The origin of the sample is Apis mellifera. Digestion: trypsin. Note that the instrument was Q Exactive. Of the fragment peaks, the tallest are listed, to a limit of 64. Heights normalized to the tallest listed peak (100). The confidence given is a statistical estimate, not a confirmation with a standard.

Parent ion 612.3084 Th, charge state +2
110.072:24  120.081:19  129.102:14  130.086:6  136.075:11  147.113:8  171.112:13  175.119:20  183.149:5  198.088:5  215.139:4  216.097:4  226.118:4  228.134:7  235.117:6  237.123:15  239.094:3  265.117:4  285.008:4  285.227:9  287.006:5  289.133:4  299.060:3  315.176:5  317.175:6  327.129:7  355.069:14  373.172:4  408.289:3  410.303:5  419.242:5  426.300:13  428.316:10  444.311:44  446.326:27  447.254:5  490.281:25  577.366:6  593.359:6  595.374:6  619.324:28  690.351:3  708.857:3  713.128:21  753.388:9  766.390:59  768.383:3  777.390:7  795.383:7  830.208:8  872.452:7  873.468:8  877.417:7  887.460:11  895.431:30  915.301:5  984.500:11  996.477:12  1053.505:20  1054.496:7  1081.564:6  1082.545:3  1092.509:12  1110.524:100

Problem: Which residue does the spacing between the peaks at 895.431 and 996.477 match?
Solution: Here the gap is 101.046, a match for threonine (T) with its residue mass of 101.048.

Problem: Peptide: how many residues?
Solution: Peptide length = 11 residues.

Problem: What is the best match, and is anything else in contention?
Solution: IGGTEFEALMR [confident, 99%]

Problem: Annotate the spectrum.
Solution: immonium F = 120.08, b2 = 171.11, y1 = 175.12, int(GGT-18) = 198.09, int(GGT) = 216.10, b3 = 228.13, y2-17 = 289.13, y3 = 419.24, y4 = 490.28, y5 = 619.32, y6 = 766.39, y7-18 = 877.42, y7 = 895.43, y8 = 996.48, y9 = 1053.51, y10-18 = 1092.51, y10 = 1110.52

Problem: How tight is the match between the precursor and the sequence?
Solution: Since the calculated m/z is 612.3081, the error works out to +0.5 ppm.

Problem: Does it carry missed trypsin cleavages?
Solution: No, none.

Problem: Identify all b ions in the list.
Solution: b2 and b3.

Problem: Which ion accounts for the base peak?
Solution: m/z 1110.524 is due to y10, that is, the last 10 residues (GGTEFEALMR), charge 1+.